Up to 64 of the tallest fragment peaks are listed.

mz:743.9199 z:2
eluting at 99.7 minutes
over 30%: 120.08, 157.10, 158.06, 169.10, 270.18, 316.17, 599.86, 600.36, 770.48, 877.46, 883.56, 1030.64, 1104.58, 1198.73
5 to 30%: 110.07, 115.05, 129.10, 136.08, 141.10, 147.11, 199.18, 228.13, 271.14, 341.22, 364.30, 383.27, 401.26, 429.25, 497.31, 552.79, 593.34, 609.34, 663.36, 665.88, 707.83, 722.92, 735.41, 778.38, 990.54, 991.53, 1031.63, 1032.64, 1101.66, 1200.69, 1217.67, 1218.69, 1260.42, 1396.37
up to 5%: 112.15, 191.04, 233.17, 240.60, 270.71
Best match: [+43.0058]-LLLNLVDC[+57.0215]IRSK (0.90)
PTMs: carbamylation on the N-terminus and carbamidomethylation on C8; Theoretical neutral mass: 1485.8337 Da; Error: -5.7 ppm; Intensity explained: 33%; Bonds covered: 8 of 11; Species: Homo sapiens; Neutral mass: 1485.825 Da; Residues the ladder does not order: C8-S11
Interpreted peaks: 147.11 = y1, 663.36 = y5, 778.38 = y6, 877.46 = y7, 990.54 = y8, 1104.58 = y9, 552.79 = y9++, 1217.67 = y10, 609.34 = y10++, 665.88 = y11++, 157.10 = b1, 270.18 = b2, 383.27 = b3, 497.31 = b4, 129.10 = a1, 735.41 = precursor-NH3++, 341.22 = int LLN

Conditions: This one is from Homo sapiens. The sample: strain: U2OS; treatment: untreated; time: 0 h; extract: His10-SUMO-2 conjugate purification (denaturing). Proteins were proteolysed with trypsin. Fragmentation was done with HCD.